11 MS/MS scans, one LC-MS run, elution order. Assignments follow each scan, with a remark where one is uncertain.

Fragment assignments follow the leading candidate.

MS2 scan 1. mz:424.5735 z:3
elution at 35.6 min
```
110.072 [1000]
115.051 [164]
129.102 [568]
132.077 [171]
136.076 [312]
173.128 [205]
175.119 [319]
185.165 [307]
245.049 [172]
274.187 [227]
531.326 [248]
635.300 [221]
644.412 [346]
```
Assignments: y1 175.119 | y2 274.187 | y4 531.326 | y5 644.412
Call: NQANTVLKEVR, fairly high, 90%

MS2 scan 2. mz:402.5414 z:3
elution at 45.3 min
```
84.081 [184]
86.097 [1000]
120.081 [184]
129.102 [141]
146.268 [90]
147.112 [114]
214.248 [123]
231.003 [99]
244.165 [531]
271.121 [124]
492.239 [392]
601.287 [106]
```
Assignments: imm K-NH3 84.081 | imm L/I 86.097 | imm F 120.081 | y1-H2O 129.102 | y1 147.112 | y2 244.165 | b2-NH3 271.121 | b4 492.239 | y6 601.287
Call: MRFGLGDGQPK, fairly high, 90%

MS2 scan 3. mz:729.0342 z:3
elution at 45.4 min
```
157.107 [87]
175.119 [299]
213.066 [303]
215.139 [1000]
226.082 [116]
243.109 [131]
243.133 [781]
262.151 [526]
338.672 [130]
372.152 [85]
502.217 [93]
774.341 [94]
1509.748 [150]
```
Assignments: y1-H2O 157.107 | y1 175.119 | a2 215.139 | int(NQ) 243.109 | b2 243.133 | y2 262.151 | y5++ 338.672 | int(ENQ) 372.152 | y8++ 502.217 | y6-NH3 774.341 | b13 1509.748
Call: LEENQILVSRPDDERESR, fairly high, 90%

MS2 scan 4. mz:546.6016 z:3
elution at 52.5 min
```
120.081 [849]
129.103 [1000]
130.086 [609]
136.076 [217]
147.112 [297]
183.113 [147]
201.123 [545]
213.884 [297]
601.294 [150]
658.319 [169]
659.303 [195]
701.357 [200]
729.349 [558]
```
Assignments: imm F 120.081 | y1-H2O 129.103 | y1-NH3 130.086 | imm Y 136.076 | y1 147.112 | b5 601.294 | b6 658.319 | y5 659.303 | a7 701.357 | b7 729.349
Call: TRDLDGAHIDYFSK, fairly high, 90%

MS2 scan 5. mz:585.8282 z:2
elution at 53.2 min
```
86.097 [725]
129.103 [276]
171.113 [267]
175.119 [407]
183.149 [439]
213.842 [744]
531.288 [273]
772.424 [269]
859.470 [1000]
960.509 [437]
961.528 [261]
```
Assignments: imm L/I 86.097 | int(IG) 171.113 | y1 175.119 | a2 183.149 | y5 531.288 | y8 772.424 | y9 859.470 | y10 960.509
Call: LPTSGAIGEAVR, fairly high, 90%

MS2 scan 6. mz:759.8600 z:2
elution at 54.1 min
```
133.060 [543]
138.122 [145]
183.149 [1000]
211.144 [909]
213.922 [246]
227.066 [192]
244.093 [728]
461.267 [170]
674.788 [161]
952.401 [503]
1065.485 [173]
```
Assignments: b2-NH3 227.066 | b2 244.093 | y5 461.267 | y9 952.401 | y10 1065.485
Call: DQPLITC(+57.02)DDAGSVK, fairly high, 90%

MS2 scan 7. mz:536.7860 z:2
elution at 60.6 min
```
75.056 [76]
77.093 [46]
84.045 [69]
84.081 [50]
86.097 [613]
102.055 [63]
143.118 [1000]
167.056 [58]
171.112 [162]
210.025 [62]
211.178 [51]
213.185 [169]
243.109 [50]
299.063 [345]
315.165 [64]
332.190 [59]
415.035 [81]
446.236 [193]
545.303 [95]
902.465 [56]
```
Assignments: imm E-H2O 84.045 | imm K-NH3 84.081 | imm L/I 86.097 | imm E 102.055 | a2 143.118 | b2 171.112 | int(NQ) 243.109 | y3-NH3 315.165 | y3 332.190 | y4 446.236 | y5 545.303 | y8 902.465
Call: GIEDLVNQGK, fairly high, 90%

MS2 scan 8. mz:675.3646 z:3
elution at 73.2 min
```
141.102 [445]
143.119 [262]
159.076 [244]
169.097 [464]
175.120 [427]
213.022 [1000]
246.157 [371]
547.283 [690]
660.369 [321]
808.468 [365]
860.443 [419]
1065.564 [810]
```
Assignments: int(AP-CO) 141.102 | int(AP) 169.097 | y1 175.120 | y2 246.157 | y5 547.283 | y6 660.369 | b8 808.468 | y8 860.443 | b11 1065.564
Call: VVVRAPADAEGVAELTAEAR, fairly high, 90%

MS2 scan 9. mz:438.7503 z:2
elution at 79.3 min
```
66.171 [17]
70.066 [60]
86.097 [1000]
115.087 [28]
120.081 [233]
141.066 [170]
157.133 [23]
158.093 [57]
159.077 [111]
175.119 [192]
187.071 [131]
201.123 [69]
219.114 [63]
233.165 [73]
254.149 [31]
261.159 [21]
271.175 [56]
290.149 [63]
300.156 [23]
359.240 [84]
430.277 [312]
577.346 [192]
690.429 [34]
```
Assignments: imm L/I 86.097 | imm F 120.081 | y1-NH3 158.093 | a2 159.077 | y1 175.119 | b2 187.071 | int(FA) 219.114 | int(LF-CO) 233.165 | int(LF) 261.159 | y2-NH3 271.175 | int(FAA) 290.149 | b3 300.156 | y3 359.240 | y4 430.277 | y5 577.346 | y6 690.429
Call: ADLFAAIR, high, 99%

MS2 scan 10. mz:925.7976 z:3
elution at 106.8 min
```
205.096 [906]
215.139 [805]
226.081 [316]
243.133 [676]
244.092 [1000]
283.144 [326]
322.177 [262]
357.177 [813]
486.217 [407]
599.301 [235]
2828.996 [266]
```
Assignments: int(FG) 205.096 | a2 215.139 | int(EN-H2O) 226.081 | b2 243.133 | int(EN) 244.092 | y3 322.177 | b3 357.177 | b4 486.217 | b5 599.301
Call: IENEIQPINARPHPFEYELYFGV, low, 60%

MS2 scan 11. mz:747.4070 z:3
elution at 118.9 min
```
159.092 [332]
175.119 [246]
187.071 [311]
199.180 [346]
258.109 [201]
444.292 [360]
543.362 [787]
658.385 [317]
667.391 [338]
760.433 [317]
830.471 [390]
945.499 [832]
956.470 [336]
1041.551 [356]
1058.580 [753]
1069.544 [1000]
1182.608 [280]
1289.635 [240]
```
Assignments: imm W 159.092 | y1 175.119 | int(GE) 187.071 | b3 258.109 | y4 444.292 | y5 543.362 | y6 658.385 | y8 830.471 | y9 945.499 | b8 956.470 | y10-NH3 1041.551 | y10 1058.580 | b9 1069.544 | b10 1182.608
Call: AGEVQREWLIIDATDVVLGR, high, 99%

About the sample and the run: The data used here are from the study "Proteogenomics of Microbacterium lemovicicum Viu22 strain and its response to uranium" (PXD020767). Taxonomy: Microbacterium sp. LEw-1055. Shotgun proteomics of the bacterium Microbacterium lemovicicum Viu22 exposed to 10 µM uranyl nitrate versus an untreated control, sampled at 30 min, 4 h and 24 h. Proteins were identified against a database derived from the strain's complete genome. Sample conditions: strain: Viu22. Proteins were subjected to digestion with trypsin. MS instrument: Q Exactive HF.